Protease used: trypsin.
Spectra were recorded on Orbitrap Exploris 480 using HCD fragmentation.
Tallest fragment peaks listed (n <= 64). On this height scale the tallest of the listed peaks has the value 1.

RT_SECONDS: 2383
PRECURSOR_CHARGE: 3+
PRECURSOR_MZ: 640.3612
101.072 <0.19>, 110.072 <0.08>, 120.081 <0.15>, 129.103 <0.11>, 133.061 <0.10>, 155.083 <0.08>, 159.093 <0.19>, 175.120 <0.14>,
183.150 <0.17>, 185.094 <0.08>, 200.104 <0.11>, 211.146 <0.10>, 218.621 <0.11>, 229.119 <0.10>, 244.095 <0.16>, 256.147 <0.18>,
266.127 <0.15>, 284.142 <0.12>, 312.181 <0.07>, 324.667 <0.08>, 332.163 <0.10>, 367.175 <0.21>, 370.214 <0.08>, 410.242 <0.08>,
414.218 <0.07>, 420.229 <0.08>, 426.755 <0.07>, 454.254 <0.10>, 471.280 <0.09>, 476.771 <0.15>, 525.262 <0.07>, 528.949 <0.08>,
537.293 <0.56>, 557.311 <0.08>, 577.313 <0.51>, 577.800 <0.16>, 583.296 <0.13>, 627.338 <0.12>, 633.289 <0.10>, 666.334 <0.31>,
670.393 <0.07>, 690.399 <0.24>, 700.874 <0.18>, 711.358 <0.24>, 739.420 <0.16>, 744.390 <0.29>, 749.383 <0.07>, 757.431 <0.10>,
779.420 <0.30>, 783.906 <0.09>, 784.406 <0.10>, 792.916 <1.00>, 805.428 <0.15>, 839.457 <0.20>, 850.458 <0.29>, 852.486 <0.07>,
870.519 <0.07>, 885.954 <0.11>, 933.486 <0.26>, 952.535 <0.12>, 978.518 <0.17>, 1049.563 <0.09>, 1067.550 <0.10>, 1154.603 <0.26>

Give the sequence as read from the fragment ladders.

Charge 3+ and m/z 640.3612 put the neutral mass of the precursor at 1918.062 Da.

With water plus a proton (19.018) as the starting point, the y ladder from the C-terminus reads:
y1 175.120: +156.102 = R
y2 312.181: +137.061 = H
y4 537.293: +225.112 = possibly P + Q
y5 666.334: +129.041 = E
y6 779.420: +113.086 = L/I
y7 850.458: +71.038 = A
y8 978.518: +128.060 = Q
y9 1049.563: +71.045 = A
Gap from the last y ion to MH+: 869.51 = unidentified residues

The b ladder begins at 1.007 (a proton) and is read from the N-terminus:
b2 211.146: +210.139 = possibly L/I + P
b4 410.242: +199.096 = possibly A + Q
b5 557.311: +147.069 = F
b6 670.393: +113.082 = L/I
b7 757.431: +87.038 = S
b8 870.519: +113.088 = L/I

What the steps support is [210.139 Da][199.096 Da]FLSLAQALE[225.112 Da]HR; they leave the rest open. Leu and Ile weigh the same, so both are written L.

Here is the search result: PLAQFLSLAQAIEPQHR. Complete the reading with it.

The gap of 210.139 is PL, calculated 210.137.
The gap of 199.096 is AQ, calculated 199.096.
The gap of 225.112 is PQ, calculated 225.111.
Total: 1918.042 Da calculated, 1918.062 Da from the precursor.

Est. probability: 99%
Peak assignments:
537.293,y4
666.334,y5
779.420,y6
850.458,y7
101.072,imm Q
183.150,a2
978.518,y8
739.420,b7-H2O
120.081,imm F
175.120,y1
211.146,b2
757.431,b7
1049.563,y9
110.072,imm H
557.311,b5
410.242,b4
324.667,y5-H2O^2
670.393,b6
312.181,y2
870.519,b8
Likely co-fragmented peptide: HQTPLLDQLETGPWPSFVSDIKQEAAHR [z=5] - b2 266.127, b3 367.175, y4 454.254, b5 577.313, y5 583.296, b6 690.399, y6 711.358, b7 805.428, y7 839.457, b8 933.486, y8 952.535, y10 1154.603